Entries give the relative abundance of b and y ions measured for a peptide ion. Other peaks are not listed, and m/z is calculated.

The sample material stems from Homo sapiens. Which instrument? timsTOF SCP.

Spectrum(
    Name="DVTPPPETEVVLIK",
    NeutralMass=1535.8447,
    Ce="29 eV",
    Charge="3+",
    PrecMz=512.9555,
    mzs=[316.150,373.281,472.349,562.832,571.418,607.309,611.358,700.460,801.508],
    intensities=[72,40,37,72,50,48,100,37,82],
    assignment=["b3","y3","y4","y10^2+","y5","b6","y11^2+","y6","y7"]
)

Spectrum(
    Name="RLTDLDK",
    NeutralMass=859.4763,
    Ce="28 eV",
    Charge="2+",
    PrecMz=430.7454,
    mzs=[262.140,270.192,371.240,375.224,486.267,490.251,591.298,599.351,704.383,714.378],
    intensities=[13,13,7,27,100,11,8,36,14,59],
    assignment=["y2","b2","b3","y3","b4","y4","y5","b5","y6","b6"]
)

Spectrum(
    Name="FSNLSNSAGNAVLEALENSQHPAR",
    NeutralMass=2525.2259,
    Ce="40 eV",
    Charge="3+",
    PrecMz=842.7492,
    mzs=[405.204,462.235,480.268,809.401,824.924,853.434,878.400,1051.528],
    intensities=[52,74,63,96,56,51,55,100],
    assignment=["y7^2+","b4","y4","y7","y15^2+","y16^2+","b9","y9"]
)